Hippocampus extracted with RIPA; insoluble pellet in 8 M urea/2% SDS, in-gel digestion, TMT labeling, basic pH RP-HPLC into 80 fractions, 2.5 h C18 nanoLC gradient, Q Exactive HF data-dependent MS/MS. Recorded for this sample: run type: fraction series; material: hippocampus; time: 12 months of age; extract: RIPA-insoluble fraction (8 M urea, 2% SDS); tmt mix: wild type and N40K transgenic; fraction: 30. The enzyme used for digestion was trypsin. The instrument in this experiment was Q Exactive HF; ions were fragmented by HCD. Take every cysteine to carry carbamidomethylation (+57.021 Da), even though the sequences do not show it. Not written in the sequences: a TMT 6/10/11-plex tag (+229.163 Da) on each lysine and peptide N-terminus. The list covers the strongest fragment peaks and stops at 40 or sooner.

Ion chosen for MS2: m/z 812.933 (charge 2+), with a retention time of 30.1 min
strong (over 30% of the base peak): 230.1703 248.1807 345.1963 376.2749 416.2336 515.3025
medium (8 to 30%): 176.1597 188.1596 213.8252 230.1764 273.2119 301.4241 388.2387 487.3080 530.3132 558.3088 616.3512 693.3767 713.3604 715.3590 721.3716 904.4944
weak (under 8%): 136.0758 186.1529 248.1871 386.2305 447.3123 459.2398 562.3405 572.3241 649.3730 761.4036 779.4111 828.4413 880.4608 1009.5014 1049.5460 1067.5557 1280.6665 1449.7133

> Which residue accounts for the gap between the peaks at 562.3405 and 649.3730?
The residue mass of serine (S) is 87.0320, which matches the gap of 87.0325.

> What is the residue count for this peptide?
The peptide is 12 residues long.

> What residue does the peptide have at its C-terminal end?
K = lysine.

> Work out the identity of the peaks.
y1 at 376.2749; y3 at 562.3405; y4 at 649.3730; y7 at 904.4944; y8 at 1067.5557; y11 at 1280.6665; b1 at 345.1963; b3 at 459.2398; b4 at 558.3088; b5 at 721.3716; y2-H2O at 487.3080; y8-H2O at 1049.5460; a4 at 530.3132; a5 at 693.3767; Imm-Y at 136.0758; intact tag at 230.1703

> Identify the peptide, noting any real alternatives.
N(deam)GGVYPGTSGEK
P(correct): 0.99